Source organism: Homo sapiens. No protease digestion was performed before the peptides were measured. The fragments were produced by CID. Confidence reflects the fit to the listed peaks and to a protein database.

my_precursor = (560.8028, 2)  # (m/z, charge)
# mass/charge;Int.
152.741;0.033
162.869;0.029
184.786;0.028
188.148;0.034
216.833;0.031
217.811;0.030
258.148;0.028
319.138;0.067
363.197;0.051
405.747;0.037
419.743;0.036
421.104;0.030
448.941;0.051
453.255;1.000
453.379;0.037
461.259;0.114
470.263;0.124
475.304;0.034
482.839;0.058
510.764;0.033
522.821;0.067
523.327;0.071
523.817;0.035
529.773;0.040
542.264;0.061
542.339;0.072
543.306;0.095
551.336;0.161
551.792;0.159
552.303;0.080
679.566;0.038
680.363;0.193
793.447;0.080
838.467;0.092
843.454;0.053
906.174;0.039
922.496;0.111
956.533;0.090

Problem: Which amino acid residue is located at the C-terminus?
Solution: Tyrosine, i.e. Y.

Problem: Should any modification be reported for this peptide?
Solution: No modifications to list.

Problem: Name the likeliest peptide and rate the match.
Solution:
#1 PTEIQRLTY (99%)

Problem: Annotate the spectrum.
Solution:
552.303 y(4)
680.363 y(5)
793.447 y(6)
922.496 y(7)
363.197 b(6)²⁺
838.467 b(7)
419.743 b(7)²⁺
470.263 b(8)²⁺
461.259 b(8)-H2O²⁺
551.792 p-H2O²⁺

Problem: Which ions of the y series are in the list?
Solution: y4, y5, y6 and y7.

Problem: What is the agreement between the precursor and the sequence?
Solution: Calculation gives m/z 560.8035, hence an error of -1.2 ppm.